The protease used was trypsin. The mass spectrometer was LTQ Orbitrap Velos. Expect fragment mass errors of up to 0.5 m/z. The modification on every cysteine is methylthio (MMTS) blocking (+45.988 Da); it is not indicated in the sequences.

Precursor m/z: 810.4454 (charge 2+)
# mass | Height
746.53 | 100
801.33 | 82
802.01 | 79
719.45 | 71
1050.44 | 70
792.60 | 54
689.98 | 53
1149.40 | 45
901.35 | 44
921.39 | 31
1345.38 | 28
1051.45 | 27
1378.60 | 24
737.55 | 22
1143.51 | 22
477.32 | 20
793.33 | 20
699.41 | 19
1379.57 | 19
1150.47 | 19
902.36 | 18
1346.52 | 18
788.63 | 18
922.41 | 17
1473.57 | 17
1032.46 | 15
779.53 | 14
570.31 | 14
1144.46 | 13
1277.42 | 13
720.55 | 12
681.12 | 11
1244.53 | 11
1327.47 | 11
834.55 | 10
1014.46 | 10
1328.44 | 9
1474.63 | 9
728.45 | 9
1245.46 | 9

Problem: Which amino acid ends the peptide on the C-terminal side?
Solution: Residue: lysine (K).

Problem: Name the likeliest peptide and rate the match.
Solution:
- KLTQVESDLETTKK	0.99

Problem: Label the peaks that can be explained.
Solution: y4+ (477.32), b5+ (570.31), y12++ (689.98), b6+ (699.41), y6+ (719.45), y6+ isotope (720.55), b13++ or y13-H2O++ (737.55), y13++ (746.53), prec-H2O++ (801.33), y7+ (834.55), b8+ (901.35), b8+ isotope (902.36), y8+ (921.39), y8+ isotope (922.41), b9+ (1014.46), y9-H2O+ (1032.46), y9+ (1050.44), y9+ isotope (1051.45), b10+ (1143.51), b10+ isotope (1144.46), y10+ (1149.40), y10+ isotope (1150.47), b11+ (1244.53), b11+ isotope (1245.46), y11+ (1277.42), b12-H2O+ (1327.47), b12-H2O+ isotope (1328.44), b12+ (1345.38), b12+ isotope (1346.52), y12+ (1378.60), y12+ isotope (1379.57), b13+ (1473.57), b13+ isotope (1474.63)

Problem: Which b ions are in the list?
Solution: b5, b6, b8, b9, b10, b11, b12 and b13.

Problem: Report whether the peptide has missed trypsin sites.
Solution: 2, namely after K1 and K13.

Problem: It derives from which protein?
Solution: Tropomyosin (BEMITA_LOCUS3839, A0A9P0F0H2), residues 49 to 62 (other genes whose proteins hold it: 1).

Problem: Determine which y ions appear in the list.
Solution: y4, y6, y7, y8, y9, y10, y11, y12 and y13.